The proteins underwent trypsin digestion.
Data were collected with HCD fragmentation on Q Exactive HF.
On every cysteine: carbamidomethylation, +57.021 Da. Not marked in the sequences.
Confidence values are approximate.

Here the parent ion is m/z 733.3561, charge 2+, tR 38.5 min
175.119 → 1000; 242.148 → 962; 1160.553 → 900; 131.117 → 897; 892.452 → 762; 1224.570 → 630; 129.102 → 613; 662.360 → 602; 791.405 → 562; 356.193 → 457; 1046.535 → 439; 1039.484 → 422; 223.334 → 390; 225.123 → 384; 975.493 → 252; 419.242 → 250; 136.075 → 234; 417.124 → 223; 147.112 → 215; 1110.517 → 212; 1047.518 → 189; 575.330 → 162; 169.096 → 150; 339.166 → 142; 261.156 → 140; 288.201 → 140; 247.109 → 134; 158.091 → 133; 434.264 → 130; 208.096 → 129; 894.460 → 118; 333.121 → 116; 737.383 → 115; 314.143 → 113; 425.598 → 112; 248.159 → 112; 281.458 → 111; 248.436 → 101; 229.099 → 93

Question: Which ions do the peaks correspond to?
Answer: 175.119: y1 +R; 288.201: y2 +L; 419.242: y3 +M; 575.330: y5 +GV; 662.360: y6 +S; 791.405: y7 +E; 892.452: y8 +T; 1039.484: y9 +M(+15.99); 1110.517: y10 +A; 1224.570: y11 +N; 242.148: b2 +LQ; 356.193: b3 +N; 158.091: y1-NH3; 975.493: y9-CH4SO; 225.123: b2-NH3; 339.166: b3-NH3; 314.143: internal QNA; 333.121: internal NAM(+15.99)

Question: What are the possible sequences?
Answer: LQNAM(+15.99)TESGVMLR [confident, 99%]